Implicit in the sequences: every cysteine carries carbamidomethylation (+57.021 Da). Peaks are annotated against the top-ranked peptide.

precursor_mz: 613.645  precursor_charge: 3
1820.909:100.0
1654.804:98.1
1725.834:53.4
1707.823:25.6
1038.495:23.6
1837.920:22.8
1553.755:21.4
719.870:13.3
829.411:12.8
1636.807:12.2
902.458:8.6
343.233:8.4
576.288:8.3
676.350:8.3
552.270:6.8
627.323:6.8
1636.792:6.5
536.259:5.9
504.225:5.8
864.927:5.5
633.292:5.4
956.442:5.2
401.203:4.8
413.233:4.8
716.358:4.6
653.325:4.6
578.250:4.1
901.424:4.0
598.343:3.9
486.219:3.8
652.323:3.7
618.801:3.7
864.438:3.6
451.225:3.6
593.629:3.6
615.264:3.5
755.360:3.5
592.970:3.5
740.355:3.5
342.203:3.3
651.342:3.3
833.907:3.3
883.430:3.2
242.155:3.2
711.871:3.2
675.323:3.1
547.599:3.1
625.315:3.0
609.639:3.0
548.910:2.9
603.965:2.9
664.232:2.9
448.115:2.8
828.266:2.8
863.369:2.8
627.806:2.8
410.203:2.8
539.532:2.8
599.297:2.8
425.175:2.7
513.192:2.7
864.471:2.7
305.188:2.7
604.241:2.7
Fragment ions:
y3 +PVK: 343.233
y7: 901.424
y7^2+: 451.225
y8 +H: 1038.495
y9^2+ +I: 576.288
y11^2+ +VT: 676.350
y12^2+ +S: 719.870
y13 +D: 1553.755
y14 +T: 1654.804
y14^3+: 552.270
y15 +A: 1725.834
b4: 401.203
y7-H2O: 883.430
y14-H2O: 1636.792
y15-H2O: 1707.823
b12-H2O^2+: 675.323
Peptide matches:
- IATDSVTIHWENEPVK 0.99
Calculated monoisotopic mass: 1837.9210 Da
Intensity explained: 48%
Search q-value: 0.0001
Source protein: Uncharacterized protein YEL043W (YEL043W, P32618)
Species: Saccharomyces cerevisiae

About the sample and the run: Origin (species): Saccharomyces cerevisiae. Conditions of this sample: strain: BY4741; material: isolated vacuoles; genotype: vps35 deletion; time: stationary phase. Cleaved with trypsin.